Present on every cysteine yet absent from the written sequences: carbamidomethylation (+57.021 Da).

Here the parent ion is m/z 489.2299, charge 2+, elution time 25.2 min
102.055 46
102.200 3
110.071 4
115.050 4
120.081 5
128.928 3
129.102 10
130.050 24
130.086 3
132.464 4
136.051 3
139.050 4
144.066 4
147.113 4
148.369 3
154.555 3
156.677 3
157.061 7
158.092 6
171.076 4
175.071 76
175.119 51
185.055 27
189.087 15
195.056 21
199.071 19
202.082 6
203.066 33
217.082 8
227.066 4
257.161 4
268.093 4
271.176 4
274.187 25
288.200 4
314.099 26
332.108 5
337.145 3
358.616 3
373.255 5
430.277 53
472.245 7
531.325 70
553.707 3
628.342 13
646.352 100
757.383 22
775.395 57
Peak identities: y1 +R 175.119 | y2 +V 274.187 | y3 +V 373.255 | y4 +G 430.277 | y5 +T 531.325 | y6 +D 646.352 | y7 +E 775.395 | b2 +DS 203.066 | b3 +E 332.108 | y1-NH3 158.092 | y2-NH3 257.161 | y6-H2O 628.342 | y7-H2O 757.383 | b2-H2O 185.055 | b3-H2O 314.099 | a2 175.071 | SE-CO internal 189.087 | SE-H2O internal 199.071 | SE internal 217.082 | imm E 102.055
Candidates:
  DSEDTGVVR (prob. 0.99)
PTMs: none; Molecular formula: C38H64N12O18; Matched intensity: 81%; Bond coverage: 7 of 8; Protein match: Vascular endothelial growth factor receptor 3 (FLT4, P35916); Location: 74-82; Species: Homo sapiens; Stretches of unproven order: D1-S2

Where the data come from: Source organism: Homo sapiens. Conditions of this sample: extract: depleted plasma, basic reversed-phase peptide fraction; fraction: 6. Proteins were digested with trypsin. Fragmentation technique: HCD.